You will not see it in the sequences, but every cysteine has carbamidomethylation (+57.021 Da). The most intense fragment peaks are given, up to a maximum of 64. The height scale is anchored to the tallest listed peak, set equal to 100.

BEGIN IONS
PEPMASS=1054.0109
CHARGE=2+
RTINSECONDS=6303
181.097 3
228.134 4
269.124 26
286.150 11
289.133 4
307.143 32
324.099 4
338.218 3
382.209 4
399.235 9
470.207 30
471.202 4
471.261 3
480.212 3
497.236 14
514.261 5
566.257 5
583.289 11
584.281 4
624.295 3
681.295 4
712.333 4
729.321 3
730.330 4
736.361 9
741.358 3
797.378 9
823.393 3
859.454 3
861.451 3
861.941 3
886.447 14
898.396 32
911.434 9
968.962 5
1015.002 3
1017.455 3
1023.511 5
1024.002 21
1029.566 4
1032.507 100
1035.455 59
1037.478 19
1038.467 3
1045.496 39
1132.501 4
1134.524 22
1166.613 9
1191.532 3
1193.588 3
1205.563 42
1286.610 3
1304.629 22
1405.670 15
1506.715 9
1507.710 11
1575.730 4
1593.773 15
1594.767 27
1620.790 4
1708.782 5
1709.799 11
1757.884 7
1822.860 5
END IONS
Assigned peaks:
1035.455: y8
1205.563: y10
1045.496: precursor-NH3^2+
307.143: y2
898.396: y7
470.207: y3
1594.767: y14 isotope
269.124: b2-NH3
1304.629: y11
1134.524: y9
1593.773: y14
1405.670: y12
497.236: b4-NH3
286.150: b2
583.289: y4
1507.710: b14-NH3
1506.715: y13
911.434: y16^2+
797.378: y14^2+
399.235: b3
566.257: y4-NH3
1708.782: y15
514.261: b4
712.333: y5
382.209: b3-NH3
289.133: y2-H2O
1620.790: b15-NH3
1575.730: y14-H2O
228.134: int(NL)
324.099: int(YC)
1017.455: y8-H2O
1286.610: y11-H2O
Top candidate: [+43.0058]-KNLDSTTVAVHGEEIYCK
Posterior probability: 0.99
Alternative assignments: none
Error: +1.0 ppm
Intensity explained: 64%
Backbone bonds with an ion: 14 of 17
Protein match: Cysteine and glycine-rich protein 1 (CSRP1, P21291)
Stretches of unproven order: K1-N2, G12-E13, C17-K18

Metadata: The sample comes from Homo sapiens. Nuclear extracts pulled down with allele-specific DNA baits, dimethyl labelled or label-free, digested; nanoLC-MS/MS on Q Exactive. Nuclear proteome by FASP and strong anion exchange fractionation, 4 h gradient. Sample conditions: strain: LoVo. The digesting enzyme was trypsin. For these spectra the fragmentation method was HCD.